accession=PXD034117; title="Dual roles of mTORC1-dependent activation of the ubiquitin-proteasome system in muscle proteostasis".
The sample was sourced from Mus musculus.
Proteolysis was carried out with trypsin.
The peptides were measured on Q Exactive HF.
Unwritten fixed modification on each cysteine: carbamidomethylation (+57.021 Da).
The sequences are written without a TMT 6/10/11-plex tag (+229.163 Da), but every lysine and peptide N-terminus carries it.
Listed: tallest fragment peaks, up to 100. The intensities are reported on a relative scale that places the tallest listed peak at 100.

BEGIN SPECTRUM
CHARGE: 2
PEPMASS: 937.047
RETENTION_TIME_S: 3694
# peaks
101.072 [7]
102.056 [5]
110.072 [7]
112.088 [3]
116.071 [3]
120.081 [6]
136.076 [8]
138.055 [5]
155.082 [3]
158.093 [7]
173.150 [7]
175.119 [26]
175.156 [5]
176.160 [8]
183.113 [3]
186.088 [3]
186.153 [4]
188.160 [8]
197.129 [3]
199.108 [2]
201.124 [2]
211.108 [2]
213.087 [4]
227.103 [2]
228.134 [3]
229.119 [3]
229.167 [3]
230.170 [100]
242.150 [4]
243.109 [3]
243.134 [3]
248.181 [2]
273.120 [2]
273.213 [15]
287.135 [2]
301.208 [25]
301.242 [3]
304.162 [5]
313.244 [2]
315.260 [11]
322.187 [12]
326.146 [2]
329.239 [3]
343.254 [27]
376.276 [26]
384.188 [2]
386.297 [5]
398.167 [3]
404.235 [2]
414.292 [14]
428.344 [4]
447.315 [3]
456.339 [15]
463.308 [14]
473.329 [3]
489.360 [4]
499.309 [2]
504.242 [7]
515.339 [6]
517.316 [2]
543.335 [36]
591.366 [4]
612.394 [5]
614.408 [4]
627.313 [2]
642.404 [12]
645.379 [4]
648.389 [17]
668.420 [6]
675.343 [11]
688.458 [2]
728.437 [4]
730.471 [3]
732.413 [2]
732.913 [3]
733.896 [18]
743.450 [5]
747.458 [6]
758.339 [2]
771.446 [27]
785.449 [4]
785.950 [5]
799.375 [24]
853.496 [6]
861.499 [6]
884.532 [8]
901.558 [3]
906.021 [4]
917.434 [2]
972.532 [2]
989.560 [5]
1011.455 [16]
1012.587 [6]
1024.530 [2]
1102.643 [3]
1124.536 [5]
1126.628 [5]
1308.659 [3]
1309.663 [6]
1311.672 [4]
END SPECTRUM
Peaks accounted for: y1+ +K = 376.276; y2+ +S = 463.308; y3+ +Q = 591.366; y4+ +G = 648.389; y5+ +V = 747.458; y6+ +N = 861.499; y7+ +Q = 989.560; y8+ +L = 1102.643; b1+ +A = 301.208; b2+ +L = 414.292; b3+ +E = 543.335; b4+ +V = 642.404; b5+ +E = 771.446; b6+ +L = 884.532; b7+ +Q = 1012.587; b8+ +N = 1126.628; y7-NH3+ = 972.532; a1+ = 273.213; a2+ = 386.297; a3+ = 515.339; a4+ = 614.408; a5+ = 743.450; int. GQS = 273.120; imm. Q = 101.072; imm. E = 102.056; tag ion = 230.170
Call: ALEVELQNVGQSK [99%]
PTMs: only the fixed ones
Chemical formula: C76[13C]8H143N19[15N]2O26
Theoretical neutral mass: 1872.0722 Da
Explained intensity: 47%
Cleavages seen: 12 of 12
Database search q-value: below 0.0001
Protein: Golgin subfamily A member 3 (Golga3, P55937)
Protein positions: 1042-1054
Neutral mass: 1872.079 Da
Order not fixed by the main ion series: none